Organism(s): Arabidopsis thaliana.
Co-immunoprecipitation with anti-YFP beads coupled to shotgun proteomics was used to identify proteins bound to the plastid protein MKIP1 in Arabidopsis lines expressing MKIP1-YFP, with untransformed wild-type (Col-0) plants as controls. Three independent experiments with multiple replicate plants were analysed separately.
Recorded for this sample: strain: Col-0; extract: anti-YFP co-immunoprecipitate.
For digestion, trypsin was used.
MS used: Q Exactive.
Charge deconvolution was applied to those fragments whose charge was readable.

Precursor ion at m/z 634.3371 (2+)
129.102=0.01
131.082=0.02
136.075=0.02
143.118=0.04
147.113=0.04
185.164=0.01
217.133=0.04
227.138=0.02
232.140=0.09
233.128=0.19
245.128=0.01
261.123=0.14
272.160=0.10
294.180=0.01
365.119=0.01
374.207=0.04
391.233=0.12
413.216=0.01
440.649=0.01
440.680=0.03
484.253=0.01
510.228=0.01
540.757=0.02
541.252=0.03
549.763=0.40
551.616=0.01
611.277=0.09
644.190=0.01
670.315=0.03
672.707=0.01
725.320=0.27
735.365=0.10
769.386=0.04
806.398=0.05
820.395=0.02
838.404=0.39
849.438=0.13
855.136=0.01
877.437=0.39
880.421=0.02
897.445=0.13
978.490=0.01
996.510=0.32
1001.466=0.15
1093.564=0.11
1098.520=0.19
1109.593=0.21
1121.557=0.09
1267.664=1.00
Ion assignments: 147.113 is y1 +K, 294.180 is y2 +F, 391.233 is y3 +P, 670.315 is y6 +D[+21.9819]AA, 769.386 is y7 +V, 897.445 is y8 +Q, 996.510 is y9 +V, 1109.593 is y10 +I, 272.160 is b3 +SAI, 735.365 is b7, 806.398 is b8 +A, 877.437 is b9 +A, 1121.557 is b11 +PF, 129.102 is y1-H2O, 374.207 is y3-NH3, 880.421 is y8-NH3, 131.082 is a2, 849.438 is a9, 1093.564 is a11, 1267.664 is prec
Top hit: SAIVQVDAAPFK with a sodium ion in place of a proton (+21.982 Da) (unlocalised) (90%)
Neutral mass: 1266.660 Da